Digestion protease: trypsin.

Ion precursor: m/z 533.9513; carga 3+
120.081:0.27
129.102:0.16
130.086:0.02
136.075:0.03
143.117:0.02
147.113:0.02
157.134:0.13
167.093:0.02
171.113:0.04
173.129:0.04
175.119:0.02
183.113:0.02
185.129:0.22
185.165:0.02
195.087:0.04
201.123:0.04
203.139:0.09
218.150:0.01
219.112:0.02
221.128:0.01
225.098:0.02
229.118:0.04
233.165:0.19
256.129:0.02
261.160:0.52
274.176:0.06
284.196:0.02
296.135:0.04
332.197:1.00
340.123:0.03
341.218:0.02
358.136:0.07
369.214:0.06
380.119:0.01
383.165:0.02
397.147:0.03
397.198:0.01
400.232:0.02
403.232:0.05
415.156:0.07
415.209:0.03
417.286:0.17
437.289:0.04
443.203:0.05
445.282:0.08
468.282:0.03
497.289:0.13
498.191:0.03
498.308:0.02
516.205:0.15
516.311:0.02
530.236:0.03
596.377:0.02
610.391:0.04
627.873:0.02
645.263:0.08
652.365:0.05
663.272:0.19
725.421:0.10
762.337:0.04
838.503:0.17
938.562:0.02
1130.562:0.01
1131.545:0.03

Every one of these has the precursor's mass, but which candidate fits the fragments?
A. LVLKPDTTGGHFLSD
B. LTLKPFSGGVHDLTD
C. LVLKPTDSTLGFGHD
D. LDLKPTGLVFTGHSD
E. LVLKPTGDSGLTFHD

(D)

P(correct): 99%
Assigned peaks: y3 = 358.136 | y4 = 415.156 | y5 = 516.205 | y6 = 663.272 | y7 = 762.337 | b2 = 229.118 | b7 = 725.421 | b8 = 838.503 | y3-H2O = 340.123 | y4-H2O = 397.147 | y5-H2O = 498.191 | y6-H2O = 645.263 | a2 = 201.123 | internal PTG = 256.129 | internal TGH = 296.135 | internal PTGL = 369.214 | internal TGHS = 383.165 | internal FTGH = 443.203 | internal PTGLV = 468.282 | imm(F) = 120.081